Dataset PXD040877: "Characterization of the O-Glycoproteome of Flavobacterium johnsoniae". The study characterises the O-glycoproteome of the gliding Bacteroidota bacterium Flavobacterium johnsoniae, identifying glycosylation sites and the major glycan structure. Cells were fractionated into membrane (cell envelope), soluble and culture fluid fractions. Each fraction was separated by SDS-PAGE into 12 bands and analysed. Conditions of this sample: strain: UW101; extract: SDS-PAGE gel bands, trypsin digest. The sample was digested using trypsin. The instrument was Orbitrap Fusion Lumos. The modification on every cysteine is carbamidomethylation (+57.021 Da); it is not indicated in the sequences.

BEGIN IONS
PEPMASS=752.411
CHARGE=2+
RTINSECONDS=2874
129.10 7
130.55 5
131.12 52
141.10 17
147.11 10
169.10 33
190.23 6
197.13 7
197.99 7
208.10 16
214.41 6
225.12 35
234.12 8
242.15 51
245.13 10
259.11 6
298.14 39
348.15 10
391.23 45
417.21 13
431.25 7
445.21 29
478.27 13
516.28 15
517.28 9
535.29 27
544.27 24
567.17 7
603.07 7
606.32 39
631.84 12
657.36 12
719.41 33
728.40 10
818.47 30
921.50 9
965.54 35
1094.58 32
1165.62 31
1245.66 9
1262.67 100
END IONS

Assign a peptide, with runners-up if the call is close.
LQPAEFVLAGSPFK
ID confidence: 99%
Could also be: n/a

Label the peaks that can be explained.
147.11 y1+
391.23 y3+
478.27 y4+
535.29 y5+
606.32 y6+
719.41 y7+
818.47 y8+
965.54 y9+
1094.58 y10+
1165.62 y11+
1262.67 y12+
631.84 y12++
242.15 b2+
129.10 y1-H2O+
517.28 y5-H2O+
1245.66 y12-NH3+
225.12 b2-NH3+
141.10 int. PA-CO
169.10 int. PA
245.13 int. PF
298.14 int. PAE
348.15 int. AEF
445.21 int. PAEF
544.27 int. PAEFV
657.36 int. PAEFVL

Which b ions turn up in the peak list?
b2.

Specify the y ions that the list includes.
y1, y3, y4, y5, y6, y7, y8, y9, y10, y11 and y12.

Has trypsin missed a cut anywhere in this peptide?
It has none.

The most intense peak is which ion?
The signal at m/z 1262.67 is annotated y12+: the last 12 residues (PAEFVLAGSPFK), charge 1+.